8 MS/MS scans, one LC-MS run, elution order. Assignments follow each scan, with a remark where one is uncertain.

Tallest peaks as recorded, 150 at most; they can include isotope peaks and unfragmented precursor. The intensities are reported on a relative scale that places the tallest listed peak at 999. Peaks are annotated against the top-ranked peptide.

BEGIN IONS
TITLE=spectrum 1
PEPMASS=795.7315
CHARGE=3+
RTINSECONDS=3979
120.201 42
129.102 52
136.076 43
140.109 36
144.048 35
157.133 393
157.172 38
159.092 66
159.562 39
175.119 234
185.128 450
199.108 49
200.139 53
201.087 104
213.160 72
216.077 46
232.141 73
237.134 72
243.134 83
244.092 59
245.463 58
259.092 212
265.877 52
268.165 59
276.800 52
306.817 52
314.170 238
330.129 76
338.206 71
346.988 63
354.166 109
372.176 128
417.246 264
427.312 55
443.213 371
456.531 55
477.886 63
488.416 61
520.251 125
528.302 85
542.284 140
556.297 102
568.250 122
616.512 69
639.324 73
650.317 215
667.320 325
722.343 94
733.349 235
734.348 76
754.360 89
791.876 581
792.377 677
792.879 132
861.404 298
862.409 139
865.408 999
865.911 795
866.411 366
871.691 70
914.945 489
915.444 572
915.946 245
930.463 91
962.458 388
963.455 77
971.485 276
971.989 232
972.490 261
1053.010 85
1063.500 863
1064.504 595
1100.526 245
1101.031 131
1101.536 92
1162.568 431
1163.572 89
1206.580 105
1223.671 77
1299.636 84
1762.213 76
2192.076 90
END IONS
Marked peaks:
- 175.12: y1 +R
- 417.25: y3 +LE
- 733.35: y6 +SND
- 861.40: y8 +GA
- 962.46: y9 +T
- 1063.50: y10 +T
- 1162.57: y11 +V
- 1299.64: y12 +H
- 650.32: y12²⁺
- 791.88: y15²⁺ +GPE
- 865.41: y16²⁺ +F
- 914.95: y17²⁺ +V
- 971.49: y18²⁺ +L
- 1100.53: y20²⁺ +EE
- 185.13: b2 +LA
- 314.17: b3 +E
- 443.21: b4 +E
- 556.30: b5 +L
- 754.36: y14-H2O²⁺
- 157.13: a2
- 528.30: a5
- 201.09: internal AE
- 213.16: internal LV
- 237.13: internal HV
- 243.13: internal EL
- 259.09: internal EE
- 330.13: internal AEE
- 354.17: internal EEL-H2O
- 372.18: internal EEL
- 734.35: y6 isotope
- 792.38: y15²⁺ isotope
- 792.88: y15²⁺ 2nd isotope
- 862.41: y8 isotope
- 865.91: y16²⁺ isotope
- 866.41: y16²⁺ 2nd isotope
- 915.44: y17²⁺ isotope
- 915.95: y17²⁺ 2nd isotope
- 963.46: y9 isotope
- 971.99: y18²⁺ isotope
- 972.49: y18²⁺ 2nd isotope
- 1064.50: y10 isotope
- 1101.03: y20²⁺ isotope
- 1101.54: y20²⁺ 2nd isotope
- 1163.57: y11 isotope
Rank 1: LAEELVFGPEHVTTGASNDLER picked at isotope +1
Confidence in the match: very high, 99%
Close rivals: nothing close
Matched intensity: 82%
Source protein: ATP-dependent zinc metalloprotease FtsH (hflB, A0A2K8UGN2)
Position in protein: 479-500
Organism: Candidatus Thiodictyon
Neutral mass: 2384.173 Da (M+1 peak)

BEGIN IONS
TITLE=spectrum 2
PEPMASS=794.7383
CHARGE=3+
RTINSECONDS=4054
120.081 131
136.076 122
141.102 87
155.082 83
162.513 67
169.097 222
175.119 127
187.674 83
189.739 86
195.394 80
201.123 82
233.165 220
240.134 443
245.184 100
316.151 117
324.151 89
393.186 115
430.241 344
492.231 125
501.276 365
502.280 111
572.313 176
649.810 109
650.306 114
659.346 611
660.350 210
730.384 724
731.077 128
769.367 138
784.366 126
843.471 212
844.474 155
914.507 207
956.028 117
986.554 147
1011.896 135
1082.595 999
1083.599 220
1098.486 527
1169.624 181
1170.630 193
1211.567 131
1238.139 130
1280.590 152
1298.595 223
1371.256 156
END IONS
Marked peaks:
- 175.12: y1 +R
- 430.24: y4 +GPT
- 501.28: y5 +A
- 572.31: y6 +A
- 659.35: y7 +S
- 730.38: y8 +A
- 843.47: y9 +L
- 914.51: y10 +A
- 1082.60: y12 +PA
- 1169.62: y13 +S
- 784.37: b7
- 492.23: b9²⁺ +QA
- 1098.49: b10 +D
- 1211.57: b11 +L
- 1298.60: b12 +S
- 649.81: b12²⁺
- 769.37: b15²⁺ +PAA
- 1280.59: b12-H2O
- 141.10: internal PA-CO
- 155.08: internal GP
- 169.10: internal PA
- 201.12: internal LS
- 240.13: internal PAA
- 316.15: internal DLS
- 120.08: F immonium
- 502.28: y5 isotope
- 650.31: b12²⁺ isotope
- 660.35: y7 isotope
- 844.47: y9 isotope
- 1083.60: y12 isotope
- 1170.63: y13 isotope
Rank 1: HFLAGEEQADLSPAALASAAGPTR picked at isotope +2
Confidence in the match: very high, 99%
Close rivals: nothing close
Matched intensity: 81%
Source protein: Imidazole glycerol phosphate synthase subunit HisH (hisH, A0A2K8UEN3)
Position in protein: 197-220
Organism: Candidatus Thiodictyon
Neutral mass: 2381.193 Da (M+2 peak)

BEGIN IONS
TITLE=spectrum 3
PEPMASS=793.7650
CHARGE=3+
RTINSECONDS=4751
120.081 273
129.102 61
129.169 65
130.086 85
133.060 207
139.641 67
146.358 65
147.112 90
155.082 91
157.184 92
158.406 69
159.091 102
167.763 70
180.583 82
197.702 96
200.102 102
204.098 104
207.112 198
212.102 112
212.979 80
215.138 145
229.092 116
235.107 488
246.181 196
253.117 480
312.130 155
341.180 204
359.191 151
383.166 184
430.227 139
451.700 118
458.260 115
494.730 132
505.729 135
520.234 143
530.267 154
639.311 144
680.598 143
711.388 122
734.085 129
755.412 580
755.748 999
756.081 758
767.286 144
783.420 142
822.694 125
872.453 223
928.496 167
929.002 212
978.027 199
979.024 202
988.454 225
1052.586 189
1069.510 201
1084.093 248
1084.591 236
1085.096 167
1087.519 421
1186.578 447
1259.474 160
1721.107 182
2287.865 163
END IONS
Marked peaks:
- 147.11: y1 +K
- 246.18: y2 +V
- 928.50: y16²⁺
- 979.02: y17²⁺ +T
- 1084.09: y19²⁺ +PI
- 755.41: y20³⁺ +P
- 212.10: b3 +GGP
- 129.10: y1-H2O
- 130.09: y1-NH3
- 755.75: y20³⁺ isotope
- 756.08: y20³⁺ 2nd isotope
- 929.00: y16²⁺ isotope
- 1084.59: y19²⁺ isotope
- 1085.10: y19²⁺ 2nd isotope
Rank 1: GGPPITLLEQAM[Oxidation]DNVRPVVEVK picked at isotope +1
Confidence in the match: low, 60%
Close rivals: nothing close
Neutral mass: 2378.273 Da (M+1 peak)

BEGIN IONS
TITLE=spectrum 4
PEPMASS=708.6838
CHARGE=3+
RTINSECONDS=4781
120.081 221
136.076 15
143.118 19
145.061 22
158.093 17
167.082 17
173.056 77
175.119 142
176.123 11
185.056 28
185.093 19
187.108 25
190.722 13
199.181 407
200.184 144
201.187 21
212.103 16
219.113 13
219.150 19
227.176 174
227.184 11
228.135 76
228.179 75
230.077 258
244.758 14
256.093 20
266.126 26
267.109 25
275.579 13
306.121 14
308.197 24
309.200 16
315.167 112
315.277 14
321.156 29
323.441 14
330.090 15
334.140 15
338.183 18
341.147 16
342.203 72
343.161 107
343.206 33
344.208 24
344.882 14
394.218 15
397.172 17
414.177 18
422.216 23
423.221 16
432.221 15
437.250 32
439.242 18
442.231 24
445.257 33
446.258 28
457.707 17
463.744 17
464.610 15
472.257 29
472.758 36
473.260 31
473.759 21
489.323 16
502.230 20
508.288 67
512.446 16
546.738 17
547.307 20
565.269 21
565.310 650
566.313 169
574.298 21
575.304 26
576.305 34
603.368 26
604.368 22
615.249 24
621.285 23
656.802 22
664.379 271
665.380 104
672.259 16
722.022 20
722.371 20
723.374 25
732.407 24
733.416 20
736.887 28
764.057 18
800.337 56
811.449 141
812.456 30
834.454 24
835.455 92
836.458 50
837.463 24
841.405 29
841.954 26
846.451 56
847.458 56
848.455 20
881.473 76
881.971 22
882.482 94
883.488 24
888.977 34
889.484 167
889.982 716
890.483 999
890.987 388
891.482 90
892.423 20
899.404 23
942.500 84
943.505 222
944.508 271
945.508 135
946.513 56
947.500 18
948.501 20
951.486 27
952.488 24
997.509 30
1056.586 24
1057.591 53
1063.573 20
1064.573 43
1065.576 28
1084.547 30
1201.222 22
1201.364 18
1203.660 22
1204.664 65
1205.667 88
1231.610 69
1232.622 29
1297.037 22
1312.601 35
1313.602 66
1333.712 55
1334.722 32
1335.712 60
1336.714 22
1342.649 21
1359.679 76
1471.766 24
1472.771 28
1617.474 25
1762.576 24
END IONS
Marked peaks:
- 175.12: y1 +R
- 338.18: y2 +Y
- 437.25: y3 +V
- 508.29: y4 +A
- 565.31: y5 +G
- 664.38: y6 +V
- 811.45: y7 +F
- 882.48: y8 +A
- 997.51: y9 +D
- 1084.55: y10 +S
- 1231.61: y11 +F
- 1359.68: y12 +Q
- 841.41: y15²⁺ +NAH
- 173.06: b2 +DG
- 230.08: b3 +G
- 343.16: b4 +L
- 442.23: b5 +V
- 892.42: b9
- 621.29: b12²⁺ +FSD
- 1312.60: b13 +A
- 656.80: b13²⁺
- 158.09: y1-NH3
- 321.16: y2-NH3
- 1342.65: y12-NH3
- 145.06: a2
- 315.17: a4
- 228.14: internal GGL
- 334.14: internal DAF
- 422.22: internal VNAH
- 120.08: F immonium
- 136.08: Y immonium
- 176.12: y1 isotope
- 566.31: y5 isotope
- 665.38: y6 isotope
- 812.46: y7 isotope
- 883.49: y8 isotope
- 1232.62: y11 isotope
- 1313.60: b13 isotope
Rank 1: DGGLVNAHQFSDAFVGAVYR picked at isotope +1
Confidence in the match: very high, 99%
Close rivals: nothing close
Matched intensity: 33%
Source protein: Nucleoid-structuring protein H-NS (THSYN_10955, A0A2K8U7M2)
Position in protein: 23-42
Organism: Candidatus Thiodictyon
Neutral mass: 2123.030 Da (M+1 peak)

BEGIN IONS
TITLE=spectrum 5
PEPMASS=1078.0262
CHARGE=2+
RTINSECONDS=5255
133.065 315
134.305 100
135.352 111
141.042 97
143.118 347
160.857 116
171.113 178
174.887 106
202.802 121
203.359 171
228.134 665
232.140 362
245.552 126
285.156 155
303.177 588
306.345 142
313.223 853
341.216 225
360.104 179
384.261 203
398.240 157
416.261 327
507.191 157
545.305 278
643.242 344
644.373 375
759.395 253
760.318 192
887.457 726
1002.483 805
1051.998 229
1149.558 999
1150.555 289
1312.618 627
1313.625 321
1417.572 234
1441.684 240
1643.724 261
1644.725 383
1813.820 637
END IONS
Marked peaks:
- 232.14: y2 +GR
- 303.18: y3 +A
- 416.26: y4 +I
- 545.31: y5 +E
- 644.37: y6 +V
- 759.40: y7 +D
- 887.46: y8 +Q
- 1002.48: y9 +D
- 1149.56: y10 +F
- 1312.62: y11 +Y
- 1643.72: y14 +DDT
- 1813.82: y16 +GL
- 171.11: b2 +VA
- 228.13: b3 +G
- 341.22: b4 +I
- 398.24: b5 +G
- 143.12: a2
- 313.22: a4
- 1150.56: y10 isotope
- 1313.63: y11 isotope
- 1644.73: y14 isotope
Rank 1: VAGIGLDDTYFDQDVEIAGR picked at isotope +1
Confidence in the match: very high, 99%
Close rivals: nothing close
Matched intensity: 74%
Source protein: Peptidase S13 (THSYN_25675, A0A2K8UEH5)
Position in protein: 135-154
Organism: Candidatus Thiodictyon
Neutral mass: 2154.038 Da (M+1 peak)

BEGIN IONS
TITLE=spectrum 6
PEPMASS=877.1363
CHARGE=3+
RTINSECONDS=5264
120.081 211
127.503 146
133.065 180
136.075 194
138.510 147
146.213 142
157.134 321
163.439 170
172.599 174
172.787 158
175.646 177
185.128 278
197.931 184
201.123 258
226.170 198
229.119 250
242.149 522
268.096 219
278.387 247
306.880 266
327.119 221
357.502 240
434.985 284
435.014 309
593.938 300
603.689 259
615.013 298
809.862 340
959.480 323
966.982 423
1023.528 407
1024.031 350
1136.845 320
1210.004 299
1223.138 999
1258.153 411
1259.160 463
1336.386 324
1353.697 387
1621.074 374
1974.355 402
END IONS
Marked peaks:
- 1353.70: y13
- 966.98: y18²⁺
- 1023.53: y19²⁺ +L
- 1258.15: y24²⁺
- 185.13: b2 +IA
- 242.15: b3 +G
- 157.13: a2
- 1024.03: y19²⁺ isotope
Rank 1: IAGLDLLIEAEHGPDSTALLVTHDK picked at isotope +1
Confidence in the match: high, 90%
Close rivals: nothing close
Matched intensity: 25%
Source protein: Histidinol dehydrogenase (THSYN_12320, A0A2K8UGN8)
Position in protein: 243-267
Organism: Candidatus Thiodictyon
Neutral mass: 2628.387 Da (M+1 peak)

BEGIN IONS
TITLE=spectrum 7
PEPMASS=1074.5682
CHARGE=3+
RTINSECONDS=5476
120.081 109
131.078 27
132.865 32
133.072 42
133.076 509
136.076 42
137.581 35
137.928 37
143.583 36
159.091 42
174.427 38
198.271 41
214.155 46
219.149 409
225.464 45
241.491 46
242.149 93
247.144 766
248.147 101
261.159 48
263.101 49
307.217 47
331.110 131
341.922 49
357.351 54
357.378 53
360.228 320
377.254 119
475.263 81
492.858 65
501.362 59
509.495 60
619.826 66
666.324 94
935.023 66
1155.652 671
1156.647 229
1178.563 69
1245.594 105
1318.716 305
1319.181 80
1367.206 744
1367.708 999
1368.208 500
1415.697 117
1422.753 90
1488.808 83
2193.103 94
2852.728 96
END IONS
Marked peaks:
- 475.26: y5
- 1155.65: y12
- 1318.72: y13 +Y
- 1488.81: y15 +AV
- 1367.21: y27²⁺
- 247.14: b2 +VF
- 360.23: b3 +L
- 219.15: a2
- 214.16: internal LQ-CO
- 242.15: internal LQ
- 261.16: internal FL
- 120.08: F immonium
- 136.08: Y immonium
- 248.15: b2 isotope
- 1156.65: y12 isotope
- 1367.71: y27²⁺ isotope
- 1368.21: y27²⁺ 2nd isotope
Rank 1: VFLQPGTESLFSAHAFAVYPIATQAVGATAR picked at isotope +1
Confidence in the match: low, 60%
Close rivals: nothing close
Neutral mass: 3220.683 Da (M+1 peak)

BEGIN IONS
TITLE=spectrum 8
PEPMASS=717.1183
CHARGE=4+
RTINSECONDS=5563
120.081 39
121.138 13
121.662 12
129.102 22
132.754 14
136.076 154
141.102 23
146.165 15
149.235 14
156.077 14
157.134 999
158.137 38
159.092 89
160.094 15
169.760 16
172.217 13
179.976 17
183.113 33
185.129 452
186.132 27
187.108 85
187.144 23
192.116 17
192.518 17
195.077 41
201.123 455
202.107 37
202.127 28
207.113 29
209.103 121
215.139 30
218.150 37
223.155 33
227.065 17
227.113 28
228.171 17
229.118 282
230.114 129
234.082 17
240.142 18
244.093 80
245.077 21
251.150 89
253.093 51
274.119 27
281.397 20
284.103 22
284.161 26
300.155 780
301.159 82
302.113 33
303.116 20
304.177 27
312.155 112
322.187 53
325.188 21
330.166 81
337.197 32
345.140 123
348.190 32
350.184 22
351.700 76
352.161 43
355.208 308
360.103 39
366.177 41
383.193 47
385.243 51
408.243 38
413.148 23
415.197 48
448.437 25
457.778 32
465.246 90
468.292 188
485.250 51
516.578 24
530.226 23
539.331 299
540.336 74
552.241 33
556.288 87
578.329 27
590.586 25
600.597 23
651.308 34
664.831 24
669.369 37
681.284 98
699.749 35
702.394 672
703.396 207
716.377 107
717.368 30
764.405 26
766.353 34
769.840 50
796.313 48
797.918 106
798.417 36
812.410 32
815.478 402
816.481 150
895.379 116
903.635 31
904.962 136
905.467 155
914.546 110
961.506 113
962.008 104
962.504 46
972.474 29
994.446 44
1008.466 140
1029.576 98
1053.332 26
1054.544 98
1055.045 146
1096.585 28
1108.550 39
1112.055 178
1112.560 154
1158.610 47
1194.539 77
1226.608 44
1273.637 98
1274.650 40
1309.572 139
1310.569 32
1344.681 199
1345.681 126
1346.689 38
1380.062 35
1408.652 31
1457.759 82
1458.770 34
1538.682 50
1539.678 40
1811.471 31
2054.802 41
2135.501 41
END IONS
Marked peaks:
- 218.15: y2 +AK
- 355.21: y3 +H
- 468.29: y4 +L
- 539.33: y5 +A
- 702.39: y6 +Y
- 351.70: y6²⁺
- 815.48: y7 +L
- 408.24: y7²⁺
- 914.55: y8 +V
- 457.78: y8²⁺
- 1029.58: y9 +D
- 1158.61: y10 +E
- 1273.64: y11 +D
- 1344.68: y12 +A
- 1457.76: y13 +I
- 797.92: y14²⁺ +H
- 904.96: y16²⁺ +VD
- 961.51: y17²⁺ +L
- 1054.54: y18²⁺ +W
- 1112.06: y19²⁺ +D
- 1226.61: y21²⁺ +TQ
- 185.13: b2 +AL
- 300.16: b3 +D
- 129.10: y1-H2O
- 201.12: y2-NH3
- 337.20: y3-H2O
- 157.13: a2
- 187.14: internal LT-CO
- 209.10: internal HA
- 215.14: internal LT
- 223.16: internal HI-CO
- 227.07: internal DE-H2O
- 229.12: internal LD
- 230.11: internal TQ
- 244.09: internal QD
- 245.08: internal DE
- 251.15: internal HI
- 253.09: internal DH
- 274.12: internal DW-CO
- 302.11: internal DW
- 312.16: internal DLT-H2O
- 322.19: internal HIA
- 330.17: internal DLT
- 345.14: internal TQD
- 348.19: internal LYA
- 352.16: internal VDH
- 360.10: internal DED
- 366.18: internal DHI
- 415.20: internal DWL
- 465.25: internal LVDH
- 485.25: internal YALH
- 136.08: Y immonium
- 159.09: W immonium
- 158.14: a2 isotope
- 160.09: W immonium isotope
- 186.13: b2 isotope
- 202.13: y2-NH3 isotope
- 301.16: b3 isotope
- 540.34: y5 isotope
- 703.40: y6 isotope
- 798.42: y14²⁺ isotope
- 816.48: y7 isotope
- 905.47: y16²⁺ isotope
- 962.01: y17²⁺ isotope
- 962.50: y17²⁺ 2nd isotope
- 1055.05: y18²⁺ isotope
- 1112.56: y19²⁺ isotope
- 1274.65: y11 isotope
- 1345.68: y12 isotope
- 1346.69: y12 2nd isotope
- 1458.77: y13 isotope
Rank 1: ALDLTQDWLVDHIADEDVLYALHAK picked at isotope +1
Confidence in the match: very high, 99%
Close rivals: nothing close
Matched intensity: 79%
Source protein: Hemerythrin (THSYN_10140, A0A2K8U6Q0)
Position in protein: 107-131
Organism: Candidatus Thiodictyon
Neutral mass: 2864.444 Da (M+1 peak)

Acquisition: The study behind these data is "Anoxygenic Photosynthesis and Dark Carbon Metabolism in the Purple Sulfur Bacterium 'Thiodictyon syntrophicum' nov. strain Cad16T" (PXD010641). Sample origin: Candidatus Thiodictyon syntrophicum str. Cad16. Conditions of this sample: strain: Cad16T; genome: GCA_002813775.1; material: cells from in situ dialysis bag culture; medium: autotrophic Pfennig's medium II; setting: Lake Cadagno chemocline, in situ. Digestion protease: trypsin. The measurements used Q Exactive as the mass spectrometer and HCD for fragmentation.